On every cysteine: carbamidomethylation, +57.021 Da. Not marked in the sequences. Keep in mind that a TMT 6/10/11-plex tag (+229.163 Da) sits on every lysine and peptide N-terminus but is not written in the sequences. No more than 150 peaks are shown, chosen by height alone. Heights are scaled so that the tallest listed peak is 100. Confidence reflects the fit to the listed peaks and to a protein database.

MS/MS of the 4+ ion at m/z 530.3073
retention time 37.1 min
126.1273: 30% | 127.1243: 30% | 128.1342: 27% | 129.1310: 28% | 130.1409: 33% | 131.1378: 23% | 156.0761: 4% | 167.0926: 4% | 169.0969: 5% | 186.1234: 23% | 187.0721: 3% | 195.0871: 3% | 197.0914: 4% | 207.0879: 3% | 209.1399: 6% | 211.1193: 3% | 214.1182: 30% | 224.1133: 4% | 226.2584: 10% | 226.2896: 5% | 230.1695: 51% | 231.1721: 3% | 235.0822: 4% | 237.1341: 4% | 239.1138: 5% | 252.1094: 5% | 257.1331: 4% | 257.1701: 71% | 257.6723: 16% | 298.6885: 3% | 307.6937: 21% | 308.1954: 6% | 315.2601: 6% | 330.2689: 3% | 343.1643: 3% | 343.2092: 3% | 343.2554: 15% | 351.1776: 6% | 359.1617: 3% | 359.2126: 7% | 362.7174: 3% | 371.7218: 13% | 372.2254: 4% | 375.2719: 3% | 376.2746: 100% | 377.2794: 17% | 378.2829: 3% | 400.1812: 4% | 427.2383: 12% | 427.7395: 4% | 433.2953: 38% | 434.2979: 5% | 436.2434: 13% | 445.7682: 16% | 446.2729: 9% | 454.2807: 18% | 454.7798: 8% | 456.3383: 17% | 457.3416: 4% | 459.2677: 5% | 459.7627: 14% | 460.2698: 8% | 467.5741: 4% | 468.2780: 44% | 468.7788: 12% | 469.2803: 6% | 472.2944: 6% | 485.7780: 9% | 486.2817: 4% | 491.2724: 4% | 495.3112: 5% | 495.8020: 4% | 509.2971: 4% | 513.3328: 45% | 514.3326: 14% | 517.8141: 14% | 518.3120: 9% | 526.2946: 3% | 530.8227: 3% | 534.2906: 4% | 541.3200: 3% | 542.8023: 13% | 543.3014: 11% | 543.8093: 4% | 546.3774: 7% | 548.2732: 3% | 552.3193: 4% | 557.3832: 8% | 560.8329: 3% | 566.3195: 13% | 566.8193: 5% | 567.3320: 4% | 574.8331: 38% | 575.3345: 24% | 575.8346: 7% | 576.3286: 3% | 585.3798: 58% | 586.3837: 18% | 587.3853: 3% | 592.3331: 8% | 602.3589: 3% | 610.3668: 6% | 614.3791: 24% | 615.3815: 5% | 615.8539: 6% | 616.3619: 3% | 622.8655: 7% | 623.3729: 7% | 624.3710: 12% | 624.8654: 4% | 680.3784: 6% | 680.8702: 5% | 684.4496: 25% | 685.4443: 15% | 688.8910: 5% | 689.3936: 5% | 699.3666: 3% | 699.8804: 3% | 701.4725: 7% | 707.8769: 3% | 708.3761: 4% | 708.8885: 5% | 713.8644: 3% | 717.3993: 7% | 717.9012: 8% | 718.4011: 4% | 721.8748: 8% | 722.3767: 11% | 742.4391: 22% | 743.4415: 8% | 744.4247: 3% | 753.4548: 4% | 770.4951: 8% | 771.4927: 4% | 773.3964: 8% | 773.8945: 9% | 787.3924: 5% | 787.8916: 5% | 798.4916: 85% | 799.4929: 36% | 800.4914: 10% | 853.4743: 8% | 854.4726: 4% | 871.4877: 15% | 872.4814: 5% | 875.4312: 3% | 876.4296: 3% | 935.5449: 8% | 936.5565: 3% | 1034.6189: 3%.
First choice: ILEVNHVNVEGATHK
Match probability: 0.99
PTMs: only the fixed ones
Molecular formula: C88[13C]8H158N24[15N]2O27
Calculated mass: 2117.1999 Da
Precursor mass error: +0.1 ppm
Explained intensity: 79%
Cleavages seen: 14 of 14
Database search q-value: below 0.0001
Species: Homo sapiens
Measured neutral mass: 2117.200 Da
Annotated peaks:
376.2746 → y(1)
513.3328 → y(2)
257.1701 → y(2)++
614.3791 → y(3)
307.6937 → y(3)++
343.2092 → y(4)++
742.4391 → y(5)
371.7218 → y(5)++
871.4877 → y(6)
436.2434 → y(6)++
485.7780 → y(7)++
542.8023 → y(8)++
592.3331 → y(9)++
343.2554 → b(1)
456.3383 → b(2)
585.3798 → b(3)
684.4496 → b(4)
798.4916 → b(5)
935.5449 → b(6)
468.2780 → b(6)++
1034.6189 → b(7)
517.8141 → b(7)++
574.8331 → b(8)++
624.3710 → b(9)++
688.8910 → b(10)++
717.3993 → b(11)++
298.6885 → y(3)-H2O++
362.7174 → y(5)-H2O++
853.4743 → y(6)-H2O
427.2383 → y(6)-H2O++
534.2906 → y(8)-NH3++
459.2677 → b(6)-H2O++
459.7627 → b(6)-NH3++
509.2971 → b(7)-NH3++
566.3195 → b(8)-NH3++
615.8539 → b(9)-NH3++
680.3784 → b(10)-NH3++
708.8885 → b(11)-NH3++
315.2601 → a(1)
557.3832 → a(3)
770.4951 → a(5)
186.1234 → int(VN-CO)
187.0721 → int(EG)
209.1399 → int(HV-CO)
211.1193 → int(TH-CO)
214.1182 → int(VN)
224.1133 → int(NH-CO)
237.1341 → int(HV)
239.1138 → int(TH)
252.1094 → int(NH)
351.1776 → int(VNH)
400.1812 → int(NVEG)
230.1695 → whole tag
126.1273 → reporter
127.1243 → reporter
128.1342 → reporter
129.1310 → reporter
130.1409 → reporter
131.1378 → reporter
231.1721 → whole tag isotope
257.6723 → y(2)++ isotope
308.1954 → y(3)++ isotope
372.2254 → y(5)++ isotope
377.2794 → y(1) isotope
378.2829 → y(1) 2nd isotope
427.7395 → y(6)-H2O++ isotope
457.3416 → b(2) isotope
468.7788 → b(6)++ isotope
469.2803 → b(6)++ 2nd isotope
486.2817 → y(7)++ isotope
514.3326 → y(2) isotope
518.3120 → b(7)++ isotope
543.3014 → y(8)++ isotope
566.8193 → b(8)-NH3++ isotope
575.3345 → b(8)++ isotope
575.8346 → b(8)++ 2nd isotope
586.3837 → b(3) isotope
587.3853 → b(3) 2nd isotope
615.3815 → y(3) isotope
689.3936 → b(10)++ isotope
717.9012 → b(11)++ isotope
718.4011 → b(11)++ 2nd isotope
743.4415 → y(5) isotope
771.4927 → a(5) isotope
799.4929 → b(5) isotope
800.4914 → b(5) 2nd isotope
854.4726 → y(6)-H2O isotope
936.5565 → b(6) isotope

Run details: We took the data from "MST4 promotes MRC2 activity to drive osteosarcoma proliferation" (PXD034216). Species of origin: Homo sapiens. The study examines how the kinase MST4 drives osteosarcoma cell proliferation. SaOS-2 osteosarcoma cells overexpressing MST4 were compared with empty-vector control cells (three dish replicates each) by TMT-labelled quantitative proteomics, with follow-up PRM validation and siRNA knockdown of candidate proteins. Sample details: strain: SaOS-2; material: osteosarcoma cells; tmt mix: MST4 overexpression and empty vector control, three replicates each. Digest: trypsin. The peptide ions were fragmented by HCD; the mass spectrometer was Orbitrap Fusion.